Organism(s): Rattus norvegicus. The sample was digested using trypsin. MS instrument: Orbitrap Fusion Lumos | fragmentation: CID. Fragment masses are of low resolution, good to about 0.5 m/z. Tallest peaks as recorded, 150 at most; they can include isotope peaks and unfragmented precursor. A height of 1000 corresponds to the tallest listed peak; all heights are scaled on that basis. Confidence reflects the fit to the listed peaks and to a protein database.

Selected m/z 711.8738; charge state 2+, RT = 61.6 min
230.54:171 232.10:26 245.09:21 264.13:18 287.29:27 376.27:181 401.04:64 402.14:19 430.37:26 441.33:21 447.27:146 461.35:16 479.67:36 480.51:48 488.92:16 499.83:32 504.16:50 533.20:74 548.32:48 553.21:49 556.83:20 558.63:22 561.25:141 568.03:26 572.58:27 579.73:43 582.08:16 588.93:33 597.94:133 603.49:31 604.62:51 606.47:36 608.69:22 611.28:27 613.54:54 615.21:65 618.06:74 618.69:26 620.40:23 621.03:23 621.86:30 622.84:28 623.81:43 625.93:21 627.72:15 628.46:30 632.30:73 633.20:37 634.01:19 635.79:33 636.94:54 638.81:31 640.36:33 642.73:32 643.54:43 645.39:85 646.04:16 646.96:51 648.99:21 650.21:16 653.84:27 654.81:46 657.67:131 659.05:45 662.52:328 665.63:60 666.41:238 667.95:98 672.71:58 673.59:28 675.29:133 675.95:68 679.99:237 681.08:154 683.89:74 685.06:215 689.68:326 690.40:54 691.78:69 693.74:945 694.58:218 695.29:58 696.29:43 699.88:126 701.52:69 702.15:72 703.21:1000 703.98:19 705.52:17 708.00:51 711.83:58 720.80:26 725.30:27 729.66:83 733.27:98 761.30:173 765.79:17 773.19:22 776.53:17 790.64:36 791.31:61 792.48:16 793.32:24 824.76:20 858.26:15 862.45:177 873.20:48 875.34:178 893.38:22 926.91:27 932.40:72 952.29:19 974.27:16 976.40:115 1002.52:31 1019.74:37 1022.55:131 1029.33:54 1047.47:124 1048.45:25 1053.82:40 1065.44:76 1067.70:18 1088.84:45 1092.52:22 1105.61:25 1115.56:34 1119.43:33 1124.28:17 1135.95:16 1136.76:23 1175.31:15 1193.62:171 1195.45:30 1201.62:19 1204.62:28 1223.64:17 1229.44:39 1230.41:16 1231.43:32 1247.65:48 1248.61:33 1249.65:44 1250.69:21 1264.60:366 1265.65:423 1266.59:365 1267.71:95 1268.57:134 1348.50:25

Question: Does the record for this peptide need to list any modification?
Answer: Modified: yes (a TMT 6/10/11-plex tag on the N-terminus, carbamidomethylation on C3 and a TMT 6/10/11-plex tag on K9).

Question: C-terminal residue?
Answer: Lysine (K).

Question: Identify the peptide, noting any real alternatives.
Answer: [TMT6plex]-GNC[Carbamidomethyl]AENTAK[TMT6plex], probability 99%

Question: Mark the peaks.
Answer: 287.29 is b1 | 376.27 is y1 | 447.27 is y2 | 533.20 is a3 | 548.32 is y3 | 561.25 is b3 | 615.21 is b4-NH3 | 632.30 is b4 | 633.20 is b4 M+1 | 645.39 is y4-NH3 | 662.52 is y4 | 703.21 is precursor-H2O^2+ | 761.30 is b5 | 862.45 is y6 | 875.34 is b6 | 976.40 is b7 | 1022.55 is y7 | 1047.47 is b8 | 1048.45 is b8 M+1